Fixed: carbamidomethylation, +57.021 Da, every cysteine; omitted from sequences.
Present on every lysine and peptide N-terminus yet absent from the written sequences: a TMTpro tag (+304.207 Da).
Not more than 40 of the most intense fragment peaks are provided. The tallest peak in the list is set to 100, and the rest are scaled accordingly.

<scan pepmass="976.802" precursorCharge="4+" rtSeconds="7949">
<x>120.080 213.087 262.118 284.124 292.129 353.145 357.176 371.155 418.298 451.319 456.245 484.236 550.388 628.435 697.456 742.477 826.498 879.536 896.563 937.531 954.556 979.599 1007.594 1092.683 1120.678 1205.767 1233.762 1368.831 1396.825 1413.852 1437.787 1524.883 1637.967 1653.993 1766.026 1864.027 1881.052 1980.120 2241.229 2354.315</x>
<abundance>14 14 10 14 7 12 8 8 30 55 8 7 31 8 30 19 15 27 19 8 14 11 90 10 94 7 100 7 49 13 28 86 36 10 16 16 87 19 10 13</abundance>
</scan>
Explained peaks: 451.32 (y1 +K); 550.39 (y2 +V); 697.46 (y3 +F); 826.50 (y4 +E); 954.56 (y5 +Q); 1437.79 (y10); 418.30 (b1 +L); 628.44 (b3 +PI); 742.48 (b4 +N); 879.54 (b5 +H); 1007.59 (b6 +Q); 1120.68 (b7 +I); 1233.76 (b8 +I); 1396.83 (b9 +Y); 1524.88 (b10 +Q); 1637.97 (b11 +L); 1766.03 (b12 +Q); 1881.05 (b13 +D); 1980.12 (b14 +V); 2241.23 (b16 +FN); 2354.32 (b17 +L); 937.53 (y5-NH3); 1864.03 (b13-NH3); 979.60 (a6); 1092.68 (a7); 1205.77 (a8); 1368.83 (a9); 213.09 (internal PD); 262.12 (internal FN); 284.12 (internal PDA); 292.13 (internal YQ); 357.18 (internal LQD); 371.16 (internal PDAS); 456.25 (internal LQDV); 484.24 (internal PDASL); 120.08 (immonium F)
Peptide matches: {"LPINHQIIYQLQDVFNLLPDASLQEFVK": "99%"}
Mods: only the fixed ones
Molecular formula: C170[13C]14H289N39[15N]4O49
Calculated monoisotopic mass: 3903.1795 Da
Intensity explained: 95%
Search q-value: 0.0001
Species: Mus musculus

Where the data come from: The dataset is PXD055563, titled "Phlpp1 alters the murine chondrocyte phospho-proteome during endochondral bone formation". The biological material was derived from Mus musculus. The sample: material: chondrocytes; extract: total protein (unenriched); fraction: 10. The proteins had been digested by trypsin. Spectrometer: Orbitrap Fusion Lumos.